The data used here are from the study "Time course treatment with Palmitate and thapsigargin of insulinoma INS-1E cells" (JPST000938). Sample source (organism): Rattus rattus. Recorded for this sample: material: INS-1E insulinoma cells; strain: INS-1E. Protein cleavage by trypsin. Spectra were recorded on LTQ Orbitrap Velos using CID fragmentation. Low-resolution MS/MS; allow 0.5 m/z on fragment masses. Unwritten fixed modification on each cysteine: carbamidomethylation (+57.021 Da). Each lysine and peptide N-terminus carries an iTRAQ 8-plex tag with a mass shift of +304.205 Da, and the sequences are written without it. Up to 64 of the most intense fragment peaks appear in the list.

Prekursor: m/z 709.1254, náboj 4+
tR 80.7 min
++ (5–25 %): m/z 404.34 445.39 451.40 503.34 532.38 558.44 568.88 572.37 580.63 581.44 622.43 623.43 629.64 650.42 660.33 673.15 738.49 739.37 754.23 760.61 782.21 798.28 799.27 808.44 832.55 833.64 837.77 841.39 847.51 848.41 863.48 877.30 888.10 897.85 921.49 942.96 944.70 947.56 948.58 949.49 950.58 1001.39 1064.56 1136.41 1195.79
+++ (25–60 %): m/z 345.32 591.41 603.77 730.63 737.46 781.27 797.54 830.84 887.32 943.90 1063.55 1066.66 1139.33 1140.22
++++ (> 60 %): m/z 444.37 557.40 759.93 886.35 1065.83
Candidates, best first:
* VW(+31.99)DPDNPLTDRQIDQFLVVAR [0.90]
Mods: dioxidation on W2
Calculated mass: 2832.4713 Da
Error: +0.4 ppm
Explained intensity: 58%
Bonds covered: 15 of 20
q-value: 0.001
Protein match: Metastasis-associated gene family, member 2 (Mta2, B2GV01)
Location: 178-198
Observed mass: 2832.472 Da
Residues whose order the peaks leave open: P4-D5, R11-I13, V19-R21
Matched peaks: 345.32 (y3), 444.37 (y4), 557.40 (y5), 832.55 (y7), 947.56 (y8), 673.15 (y11++), 730.63 (y12++), 781.27 (y13++), 837.77 (y14++), 886.35 (y15++), 591.41 (y15+++), 404.34 (b1), 622.43 (b2), 737.46 (b3), 949.49 (b5), 1063.55 (b6), 943.90 (b13++), 1065.83 (b15++), 1139.33 (b16++), 1195.79 (b17++), 921.49 (a5), 445.39 (y4 isotope), 558.44 (y5 isotope), 738.49 (b3 isotope), 833.64 (y7 isotope), 948.58 (y8 isotope), 950.58 (b5 isotope), 1064.56 (b6 isotope)